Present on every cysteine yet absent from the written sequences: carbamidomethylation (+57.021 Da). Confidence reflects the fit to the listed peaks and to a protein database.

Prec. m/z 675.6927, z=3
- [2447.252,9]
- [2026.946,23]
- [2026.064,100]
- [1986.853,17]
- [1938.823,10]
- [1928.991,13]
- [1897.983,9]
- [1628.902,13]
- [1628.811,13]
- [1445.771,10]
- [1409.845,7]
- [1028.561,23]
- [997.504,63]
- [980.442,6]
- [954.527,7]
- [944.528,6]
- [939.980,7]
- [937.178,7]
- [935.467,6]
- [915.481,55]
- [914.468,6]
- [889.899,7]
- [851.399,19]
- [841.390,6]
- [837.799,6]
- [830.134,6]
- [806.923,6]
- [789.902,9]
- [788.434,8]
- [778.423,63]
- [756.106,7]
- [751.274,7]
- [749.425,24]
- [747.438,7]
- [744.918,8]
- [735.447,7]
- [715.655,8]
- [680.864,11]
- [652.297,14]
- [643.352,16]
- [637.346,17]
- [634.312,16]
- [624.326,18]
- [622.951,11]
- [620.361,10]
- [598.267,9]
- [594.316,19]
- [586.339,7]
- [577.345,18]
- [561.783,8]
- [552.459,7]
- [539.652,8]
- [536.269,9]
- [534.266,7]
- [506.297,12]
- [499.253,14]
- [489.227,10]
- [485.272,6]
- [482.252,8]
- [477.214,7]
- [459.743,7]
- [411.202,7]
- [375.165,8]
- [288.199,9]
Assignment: HDWLILHIPDAHLW[Dioxidation]VK
Probability correct: 35%
Precursor neutral mass: 2024.056 Da
What each peak is:
  499.253 y8++
  534.266 PDAHL internal
  577.345 y4
  624.326 y10++
  680.864 y11++
  778.423 b6
  915.481 b7
  939.980 b15++
  997.504 y8
  1028.561 b8

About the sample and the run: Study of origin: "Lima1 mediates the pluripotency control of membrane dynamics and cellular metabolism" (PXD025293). The material is from Mus musculus. Conditions of this sample: treatment: proximity-dependent biotinylation of Lima1 interactors; extract: anti-biotin antibody enrichment of biotinylated peptides. Proteins were cut into peptides with trypsin. Measurements were performed with timsTOF Pro as the instrument. These are deconvoluted peaks, so an ion of higher charge, the precursor included, can appear at its 1+ m/z.